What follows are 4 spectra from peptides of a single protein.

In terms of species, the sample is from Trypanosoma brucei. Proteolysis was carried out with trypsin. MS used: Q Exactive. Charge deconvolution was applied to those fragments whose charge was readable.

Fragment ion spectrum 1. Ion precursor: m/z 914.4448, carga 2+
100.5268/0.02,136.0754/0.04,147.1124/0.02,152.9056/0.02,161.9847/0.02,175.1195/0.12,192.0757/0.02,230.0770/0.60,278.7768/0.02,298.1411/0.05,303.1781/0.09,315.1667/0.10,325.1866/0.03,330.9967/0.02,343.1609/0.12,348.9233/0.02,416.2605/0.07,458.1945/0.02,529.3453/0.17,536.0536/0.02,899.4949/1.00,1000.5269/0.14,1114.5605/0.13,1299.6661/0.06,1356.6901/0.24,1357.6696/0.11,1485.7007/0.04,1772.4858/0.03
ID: DNIEGGQNTPSADILQR
Match probability: 99%
Peak assignments: y8+ 899.4949, b2+ 230.0770, y13+ 1356.6901, y4+ 529.3453, b3+ 343.1609, y1+ 175.1195, a3+ 315.1667, y2+ 303.1781, y3+ 416.2605, y12+ 1299.6661

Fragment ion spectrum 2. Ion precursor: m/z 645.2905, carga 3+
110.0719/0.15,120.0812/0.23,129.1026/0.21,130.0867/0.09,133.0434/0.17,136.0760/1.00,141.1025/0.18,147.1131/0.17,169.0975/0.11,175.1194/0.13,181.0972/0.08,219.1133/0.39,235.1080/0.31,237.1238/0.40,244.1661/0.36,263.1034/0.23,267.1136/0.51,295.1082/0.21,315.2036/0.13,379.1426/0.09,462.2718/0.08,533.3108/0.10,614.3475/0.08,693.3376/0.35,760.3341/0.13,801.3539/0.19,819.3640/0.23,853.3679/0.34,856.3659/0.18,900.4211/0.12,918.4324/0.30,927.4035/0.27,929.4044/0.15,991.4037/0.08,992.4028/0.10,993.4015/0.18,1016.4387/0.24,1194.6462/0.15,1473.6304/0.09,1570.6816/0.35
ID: TYTGHTSAVYC[Carbamidomethyl]C[Carbamidomethyl]AFAPK
Match probability: 99%
Peak assignments: Imm-Y 136.0760, a2+ 237.1238, internal-AF 219.1133, y2+ 244.1661, y6+ 693.3376, y7+ 853.3679, b9+ 918.4324, y8+ 1016.4387, Imm-F 120.0812, b8+ 819.3640, y1-H2O+ 129.1026, b8-H2O+ 801.3539, internal-AP-CO 141.1025, y1+ 147.1131, Imm-C(cam) 133.0434, Imm-H 110.0719, y3+ 315.2036, b9-H2O+ 900.4211, internal-AP 169.0975, y5+ 533.3108, internal-C[Carbamidomethyl]AF 379.1426, y1-NH3+ 130.0867, y4+ 462.2718

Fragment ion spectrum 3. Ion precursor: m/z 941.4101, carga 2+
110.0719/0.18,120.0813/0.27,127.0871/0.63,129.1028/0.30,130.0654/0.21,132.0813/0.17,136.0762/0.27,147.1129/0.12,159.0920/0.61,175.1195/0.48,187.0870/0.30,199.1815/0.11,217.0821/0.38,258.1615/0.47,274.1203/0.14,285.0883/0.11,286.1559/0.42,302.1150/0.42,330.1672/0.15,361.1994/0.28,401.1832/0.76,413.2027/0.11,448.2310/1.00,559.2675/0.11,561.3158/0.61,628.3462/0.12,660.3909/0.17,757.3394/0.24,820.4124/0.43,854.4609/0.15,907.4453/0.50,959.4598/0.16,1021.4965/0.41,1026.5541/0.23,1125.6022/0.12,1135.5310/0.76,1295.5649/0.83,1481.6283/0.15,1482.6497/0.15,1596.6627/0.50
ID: VWDWC[Carbamidomethyl]NNSC[Carbamidomethyl]VLSWR
Match probability: 99%
Peak assignments: y3+ 448.2310, y10+ 1295.5649, b3+ 401.1832, y9+ 1135.5310, y4+ 561.3158, Imm-W 159.0920, y7+ 907.4453, y12+ 1596.6627, y1+ 175.1195, a2+ 258.1615, y6+ 820.4124, internal-WD 302.1150, b2+ 286.1559, y8+ 1021.4965, y2+ 361.1994, y5+ 660.3909, y11+ 1481.6283, internal-SW 274.1203, y9-H2O++ 559.2675

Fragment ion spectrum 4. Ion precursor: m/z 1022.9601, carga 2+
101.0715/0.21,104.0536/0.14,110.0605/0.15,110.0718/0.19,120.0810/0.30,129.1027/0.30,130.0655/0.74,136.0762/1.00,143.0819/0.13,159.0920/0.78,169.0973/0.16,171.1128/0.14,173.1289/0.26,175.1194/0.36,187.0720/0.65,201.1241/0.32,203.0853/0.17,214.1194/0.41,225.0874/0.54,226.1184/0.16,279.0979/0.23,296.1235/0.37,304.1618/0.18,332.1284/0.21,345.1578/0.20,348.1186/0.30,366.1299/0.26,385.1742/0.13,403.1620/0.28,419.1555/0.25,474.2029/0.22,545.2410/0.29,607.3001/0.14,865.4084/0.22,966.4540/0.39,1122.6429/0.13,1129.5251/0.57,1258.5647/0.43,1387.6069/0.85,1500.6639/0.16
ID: AAAMEAIEEYTSMTLEER
Match probability: 99%
Peak assignments: Imm-Y 136.0762, y11+ 1387.6069, y9+ 1129.5251, y10+ 1258.5647, b3+ 214.1194, y8+ 966.4540, y1+ 175.1194, b6+ 545.2410, b5+ 474.2029, y7+ 865.4084, internal-AME 332.1284, b4+ 345.1578, y2+ 304.1618, internal-AM 203.0853, Imm-M 104.0536, b2+ 143.0819

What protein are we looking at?
Uncharacterized protein (Tb07.26A24.470, Q57X86).

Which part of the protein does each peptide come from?
DNIEGGQNTPSADILQR (48-64), AAAMEAIEEYTSMTLEER (202-219), TYTGHTSAVYCCAFAPK (409-425), VWDWCNNSCVLSWR (610-623).

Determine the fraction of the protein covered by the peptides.
The sequence coverage is 66 of 698 residues, equal to 9%.